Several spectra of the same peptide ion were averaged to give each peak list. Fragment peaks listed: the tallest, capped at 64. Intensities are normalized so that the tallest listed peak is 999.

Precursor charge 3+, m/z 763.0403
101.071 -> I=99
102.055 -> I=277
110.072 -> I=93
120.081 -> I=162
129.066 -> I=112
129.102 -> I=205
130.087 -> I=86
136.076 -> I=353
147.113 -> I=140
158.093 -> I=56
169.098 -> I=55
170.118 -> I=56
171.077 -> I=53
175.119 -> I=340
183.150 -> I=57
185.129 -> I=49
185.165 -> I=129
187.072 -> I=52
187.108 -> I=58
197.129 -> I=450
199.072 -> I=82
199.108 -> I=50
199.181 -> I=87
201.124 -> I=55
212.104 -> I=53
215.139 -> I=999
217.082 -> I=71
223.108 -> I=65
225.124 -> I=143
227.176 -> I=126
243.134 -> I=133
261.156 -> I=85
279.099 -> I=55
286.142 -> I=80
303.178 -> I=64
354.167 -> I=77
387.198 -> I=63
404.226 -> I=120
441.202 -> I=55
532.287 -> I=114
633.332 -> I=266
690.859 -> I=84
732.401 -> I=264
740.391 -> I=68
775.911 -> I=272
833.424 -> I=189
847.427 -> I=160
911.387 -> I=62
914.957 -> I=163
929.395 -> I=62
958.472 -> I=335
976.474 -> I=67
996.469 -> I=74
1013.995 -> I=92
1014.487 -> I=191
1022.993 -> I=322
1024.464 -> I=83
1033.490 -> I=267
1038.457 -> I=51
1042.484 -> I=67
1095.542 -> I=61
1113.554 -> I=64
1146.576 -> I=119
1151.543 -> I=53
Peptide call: EIESYDAVLVLGEDVTQTGAR + a sodium ion in place of a proton (+21.982 Da) (site open) (prob. 99%)
Protein's organism: Escherichia coli
Peaks accounted for:
immonium Q 101.071
a(1) 102.055
internal-GA 129.066
immonium Y 136.076
y(1)-NH3 158.093
y(1) 175.119
internal-DA 187.072
internal-ES-H2O 199.072
internal-VT 201.124
a(2) 215.139
internal-ES 217.082
b(2)-H2O 225.124
b(2) 243.134
internal-YD 279.099
internal-DAV 286.142
y(3) 303.178
b(3)-H2O 354.167
y(4)-NH3 387.198
y(4) 404.226
b(4)-H2O 441.202
y(5) 532.287
y(6) 633.332
y(13)^2 690.859
y(7) 732.401
y(14)^2 740.391
y(15)^2 775.911
y(16)^2 833.424
y(8) 847.427
y(17)^2 914.957
y(18)^2 958.472
y(19)-H2O^2 1013.995
y(19)-NH3^2 1014.487
y(19)^2 1022.993

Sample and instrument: The specimen is from Escherichia coli. Fragmentation = HCD.